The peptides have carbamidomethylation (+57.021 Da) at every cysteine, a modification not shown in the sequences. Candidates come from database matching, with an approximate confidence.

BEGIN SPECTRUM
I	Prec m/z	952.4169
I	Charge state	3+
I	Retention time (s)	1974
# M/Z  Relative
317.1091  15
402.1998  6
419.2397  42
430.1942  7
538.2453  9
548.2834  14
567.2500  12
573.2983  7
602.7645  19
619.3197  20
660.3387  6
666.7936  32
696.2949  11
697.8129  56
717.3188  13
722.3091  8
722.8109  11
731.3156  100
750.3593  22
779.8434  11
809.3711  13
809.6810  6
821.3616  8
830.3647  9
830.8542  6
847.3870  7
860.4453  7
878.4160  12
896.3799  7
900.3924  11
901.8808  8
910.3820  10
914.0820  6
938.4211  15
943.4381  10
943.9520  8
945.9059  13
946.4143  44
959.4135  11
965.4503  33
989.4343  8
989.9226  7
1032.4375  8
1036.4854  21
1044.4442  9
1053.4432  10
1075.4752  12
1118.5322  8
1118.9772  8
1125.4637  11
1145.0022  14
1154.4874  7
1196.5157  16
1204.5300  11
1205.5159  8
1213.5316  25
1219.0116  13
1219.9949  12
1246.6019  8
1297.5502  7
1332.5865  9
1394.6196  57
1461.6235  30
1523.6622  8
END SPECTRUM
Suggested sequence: DSNIHELEHEQEPTCASQMAEPFR
Confidence in the match: 99%
Modified residues: only the fixed ones; Share of listed intensity explained: 82%; Observed mass: 2854.229 Da
Peaks accounted for: 317.1091 = b3, 402.1998 = a4, 419.2397 = y3, 430.1942 = b4, 538.2453 = b9²⁺, 548.2834 = y4, 567.2500 = b5, 602.7645 = b10²⁺, 619.3197 = y5, 666.7936 = b11²⁺, 696.2949 = b6, 697.8129 = y12²⁺, 722.3091 = b12-H2O²⁺, 722.8109 = b12-NH3²⁺, 731.3156 = b12²⁺, 750.3593 = y6, 779.8434 = b13²⁺, 809.3711 = b7, 821.3616 = b14-H2O²⁺, 830.3647 = b14²⁺, 878.4160 = y7, 910.3820 = b15²⁺, 938.4211 = b8, 945.9059 = b16²⁺, 946.4143 = p-H2O³⁺, 959.4135 = y16²⁺, 965.4503 = y8, 1036.4854 = y9, 1044.4442 = b18-H2O²⁺, 1053.4432 = b18²⁺, 1075.4752 = b9, 1118.9772 = b19²⁺, 1145.0022 = y19²⁺, 1154.4874 = b20²⁺, 1196.5157 = y10, 1204.5300 = b10, 1213.5316 = y20²⁺, 1219.0116 = b21²⁺, 1332.5865 = b11, 1394.6196 = y12, 1461.6235 = b12, 1523.6622 = y13

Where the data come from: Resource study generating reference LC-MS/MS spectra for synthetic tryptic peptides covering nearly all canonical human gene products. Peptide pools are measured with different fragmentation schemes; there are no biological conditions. Conditions of this sample: run type: standard. Fragmentation mode: HCD. Material: synthetic peptides.